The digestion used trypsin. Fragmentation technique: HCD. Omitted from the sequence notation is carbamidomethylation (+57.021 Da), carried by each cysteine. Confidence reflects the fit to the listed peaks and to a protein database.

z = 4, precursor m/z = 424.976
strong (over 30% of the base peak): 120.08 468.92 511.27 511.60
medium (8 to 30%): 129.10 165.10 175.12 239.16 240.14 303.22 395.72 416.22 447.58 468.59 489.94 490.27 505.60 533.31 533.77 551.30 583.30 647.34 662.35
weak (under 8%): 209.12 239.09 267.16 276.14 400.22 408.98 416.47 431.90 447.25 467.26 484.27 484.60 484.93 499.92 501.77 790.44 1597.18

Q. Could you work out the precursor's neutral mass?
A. The m/z less the proton mass (1.00728), all multiplied by 4, is 1695.875 Da.

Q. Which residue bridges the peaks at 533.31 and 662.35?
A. Observed 129.04, residue mass 129.04, matched to glutamate (E).

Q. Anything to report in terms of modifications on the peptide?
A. Yes, this peptide has oxidation on M6.

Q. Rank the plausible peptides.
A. FQQKVM[+15.9949]EKETEKR
Chance of being right: 99%
Alternatives: none in contention

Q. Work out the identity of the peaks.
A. 120.08: F immonium | 175.12: y1 | 267.16: y4++ | 276.14: b2 | 303.22: y2 | 395.72: y6++ | 408.98: p-CH4SO++++ | 431.90: y10+++ | 501.77: y8-CH4SO++ | 533.31: y4 | 533.77: y8++ | 551.30: y9-CH4SO++ | 583.30: y9++ | 647.34: y10++ | 662.35: y5 | 790.44: y6

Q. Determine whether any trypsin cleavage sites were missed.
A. Yes: after K4, K8 and K12 (3 in all).

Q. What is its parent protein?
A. Erlin-1 (ERLIN1, O75477), residues 231 to 243.